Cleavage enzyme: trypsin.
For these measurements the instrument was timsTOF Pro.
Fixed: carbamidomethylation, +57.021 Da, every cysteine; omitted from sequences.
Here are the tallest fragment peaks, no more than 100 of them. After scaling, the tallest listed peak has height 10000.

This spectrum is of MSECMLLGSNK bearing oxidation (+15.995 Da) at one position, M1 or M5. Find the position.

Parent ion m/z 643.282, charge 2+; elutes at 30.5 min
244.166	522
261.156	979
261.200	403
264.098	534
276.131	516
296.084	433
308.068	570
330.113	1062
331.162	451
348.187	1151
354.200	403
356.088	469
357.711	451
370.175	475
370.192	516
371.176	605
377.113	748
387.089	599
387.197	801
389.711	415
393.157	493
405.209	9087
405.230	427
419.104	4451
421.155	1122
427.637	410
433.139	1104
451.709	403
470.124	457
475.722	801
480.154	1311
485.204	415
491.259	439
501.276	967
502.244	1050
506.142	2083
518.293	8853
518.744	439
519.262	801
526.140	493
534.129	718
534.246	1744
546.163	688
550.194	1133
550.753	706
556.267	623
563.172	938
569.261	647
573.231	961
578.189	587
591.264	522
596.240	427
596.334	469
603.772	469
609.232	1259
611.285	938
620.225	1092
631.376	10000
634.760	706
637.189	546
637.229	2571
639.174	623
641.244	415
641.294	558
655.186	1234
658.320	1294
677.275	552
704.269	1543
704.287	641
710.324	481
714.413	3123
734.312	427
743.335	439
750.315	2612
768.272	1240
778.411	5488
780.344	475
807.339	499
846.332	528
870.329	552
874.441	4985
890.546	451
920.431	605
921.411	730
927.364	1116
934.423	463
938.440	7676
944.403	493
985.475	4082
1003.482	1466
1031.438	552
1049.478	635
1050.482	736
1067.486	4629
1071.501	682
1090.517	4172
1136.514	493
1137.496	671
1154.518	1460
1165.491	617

Site: M5. Peptide: MSECM[Oxidation]LLGSNK. The signal assigned to y7 at 778.411, y8 at 938.440 and y9 at 1067.486 is compatible with M5 and not with M1.

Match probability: 0.99
Assigned peaks:
y6	631.376
y4	405.209
y5	518.293
y8	938.440
y7	778.411
y8-CH4SO	874.441
y9	1067.486
y10-CH4SO	1090.517
y7-CH4SO	714.413
y9 2+	534.246
b6-CH4SO	704.269
y9-CH4SO	1003.482
y10	1154.518
b6	768.272
b5	655.186
y3	348.187
internal CM[Oxidation]L	421.155
b3-H2O	330.113
y9-CH4SO 2+	502.244
y2	261.156
precursor-CH4SO 2+	611.285
y4-H2O	387.197
internal SEC	377.113
y9-H2O isotope	1050.482
y8-NH3	921.411
y10-NH3	1137.496
y9-H2O	1049.478
y8-H2O	920.431
y10-H2O	1136.514
y3-NH3	331.162
y7-CH4SO 2+	357.711
y7 2+	389.711